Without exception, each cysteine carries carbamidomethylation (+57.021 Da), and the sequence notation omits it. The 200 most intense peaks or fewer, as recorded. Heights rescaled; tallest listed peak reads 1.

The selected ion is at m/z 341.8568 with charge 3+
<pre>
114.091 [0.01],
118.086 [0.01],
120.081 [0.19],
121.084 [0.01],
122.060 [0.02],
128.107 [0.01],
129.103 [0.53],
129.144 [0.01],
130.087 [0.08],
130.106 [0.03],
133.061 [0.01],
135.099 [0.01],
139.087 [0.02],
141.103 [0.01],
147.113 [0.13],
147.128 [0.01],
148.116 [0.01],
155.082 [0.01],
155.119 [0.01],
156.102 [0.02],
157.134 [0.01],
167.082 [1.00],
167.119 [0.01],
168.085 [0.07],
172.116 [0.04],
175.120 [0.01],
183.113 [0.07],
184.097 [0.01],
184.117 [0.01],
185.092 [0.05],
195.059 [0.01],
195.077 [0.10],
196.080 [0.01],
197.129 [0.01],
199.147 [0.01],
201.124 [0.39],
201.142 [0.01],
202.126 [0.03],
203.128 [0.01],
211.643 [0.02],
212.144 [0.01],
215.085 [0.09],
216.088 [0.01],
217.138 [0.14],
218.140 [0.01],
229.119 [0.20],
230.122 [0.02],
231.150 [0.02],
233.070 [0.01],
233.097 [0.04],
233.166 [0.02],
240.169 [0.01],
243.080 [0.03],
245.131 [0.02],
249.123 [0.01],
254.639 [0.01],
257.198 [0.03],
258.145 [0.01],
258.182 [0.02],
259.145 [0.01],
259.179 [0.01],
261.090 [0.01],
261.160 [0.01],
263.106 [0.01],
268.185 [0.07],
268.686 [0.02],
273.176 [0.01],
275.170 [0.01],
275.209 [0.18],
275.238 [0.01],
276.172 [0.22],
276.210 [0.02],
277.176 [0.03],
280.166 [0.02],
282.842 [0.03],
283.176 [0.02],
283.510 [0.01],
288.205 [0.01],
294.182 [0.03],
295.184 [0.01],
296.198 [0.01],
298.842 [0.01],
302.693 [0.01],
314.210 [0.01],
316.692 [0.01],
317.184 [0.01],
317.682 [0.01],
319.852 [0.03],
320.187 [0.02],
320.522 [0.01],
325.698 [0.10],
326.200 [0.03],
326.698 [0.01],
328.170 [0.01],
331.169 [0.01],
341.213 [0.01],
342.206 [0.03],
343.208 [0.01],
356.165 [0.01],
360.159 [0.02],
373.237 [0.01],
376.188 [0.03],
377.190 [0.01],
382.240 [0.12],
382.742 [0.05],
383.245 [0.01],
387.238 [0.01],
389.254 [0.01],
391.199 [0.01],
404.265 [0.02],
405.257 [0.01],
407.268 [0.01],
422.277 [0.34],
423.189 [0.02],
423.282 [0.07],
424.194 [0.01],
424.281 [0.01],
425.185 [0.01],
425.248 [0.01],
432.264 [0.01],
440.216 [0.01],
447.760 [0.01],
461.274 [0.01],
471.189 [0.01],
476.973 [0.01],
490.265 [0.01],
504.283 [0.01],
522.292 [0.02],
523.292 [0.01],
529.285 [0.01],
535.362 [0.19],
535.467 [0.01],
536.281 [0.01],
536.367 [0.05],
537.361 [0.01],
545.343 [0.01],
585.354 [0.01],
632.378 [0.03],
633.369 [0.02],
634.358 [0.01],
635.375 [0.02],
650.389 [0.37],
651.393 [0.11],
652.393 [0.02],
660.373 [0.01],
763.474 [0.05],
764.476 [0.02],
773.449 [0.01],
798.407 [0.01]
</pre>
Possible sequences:
1. EMLDIFKK (confidence 99%)
Elemental formula: C47H78N10O13S; Monoisotopic mass: 1022.5471 Da; Precursor mass error: +1.5 ppm; Bond coverage: 7 of 7; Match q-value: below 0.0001; Measured neutral mass: 1022.549 Da
Peak labels: {"120.081": "immonium F", "121.084": "immonium F 13C", "129.103": "y1-H2O", "130.087": "y1-NH3", "130.106": "y1-H2O 13C", "147.113": "y1", "148.116": "y1 13C", "211.643": "y3²⁺", "212.144": "y3²⁺ 13C", "233.097": "a2", "243.080": "b2-H2O", "257.198": "y2-H2O", "258.182": "y2-NH3", "261.090": "b2", "268.185": "y4²⁺", "268.686": "y4²⁺ 13C", "275.209": "y2", "276.210": "y2 13C", "298.842": "y7³⁺", "316.692": "y5-H2O²⁺", "317.184": "y5-NH3²⁺", "317.682": "y5-NH3²⁺ 13C", "325.698": "y5²⁺", "326.200": "y5²⁺ 13C", "356.165": "b3-H2O", "360.159": "int MLD", "373.237": "y6-H2O²⁺", "376.188": "int DIF", "377.190": "int DIF 13C", "382.240": "y6²⁺", "382.742": "y6²⁺ 13C", "383.245": "y6²⁺ 13C2", "389.254": "int IFK", "404.265": "y3-H2O", "422.277": "y3", "423.282": "y3 13C", "447.760": "y7²⁺", "471.189": "b4-H2O", "504.283": "int DIFK", "535.362": "y4", "536.367": "y4 13C", "632.378": "y5-H2O", "650.389": "y5", "651.393": "y5 13C", "652.393": "y5 13C2", "763.474": "y6", "764.476": "y6 13C"}

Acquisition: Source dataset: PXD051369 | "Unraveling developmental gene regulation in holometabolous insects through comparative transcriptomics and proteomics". Species: Bombyx mori. Conditions of this sample: material: whole animal; time: pupa, day 3 post-pupation; stage: pupa. The protein sample was treated with trypsin for digestion. The mass spectrometer used was Orbitrap Exploris 480, with HCD as the fragmentation method.